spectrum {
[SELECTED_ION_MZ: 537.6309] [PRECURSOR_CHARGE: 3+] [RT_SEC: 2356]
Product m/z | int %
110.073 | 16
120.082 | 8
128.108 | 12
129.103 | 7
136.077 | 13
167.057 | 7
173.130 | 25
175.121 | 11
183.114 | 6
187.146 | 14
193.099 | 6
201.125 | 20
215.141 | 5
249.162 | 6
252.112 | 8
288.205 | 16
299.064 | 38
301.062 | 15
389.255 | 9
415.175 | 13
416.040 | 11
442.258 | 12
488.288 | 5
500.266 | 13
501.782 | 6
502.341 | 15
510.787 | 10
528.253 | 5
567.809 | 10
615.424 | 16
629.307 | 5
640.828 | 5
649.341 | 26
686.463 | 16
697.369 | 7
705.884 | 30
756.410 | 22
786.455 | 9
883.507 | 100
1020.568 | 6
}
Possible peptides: {"VTIYNHPGIQAELR": "secure, 99%"}
Theoretical neutral mass: 1609.8576 Da
Protein: Nuclear pore membrane glycoprotein 210 (NUP210, Q8TEM1)
Residues: 902-915
Precursor neutral mass: 1609.871 Da
Residues the ladder does not order: G8-Q10, A11-E12
Annotated peaks: 110.073 = imm(H), 136.077 = imm(Y), 173.130 = a2, 175.121 = y1, 183.114 = b2-H2O, 187.146 = TI-CO internal, 201.125 = b2, 215.141 = TI internal, 252.112 = NH internal, 288.205 = y2, 415.175 = YNH internal, 442.258 = y8++, 488.288 = y4, 501.782 = y9-H2O++, 510.787 = y9++, 567.809 = y10++, 640.828 = y11-NH3++, 649.341 = y11++, 697.369 = y12-NH3++, 705.884 = y12++, 756.410 = y13++, 786.455 = y7, 883.507 = y8, 1020.568 = y9

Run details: The sample was obtained from Homo sapiens. The peptide ions were fragmented by HCD.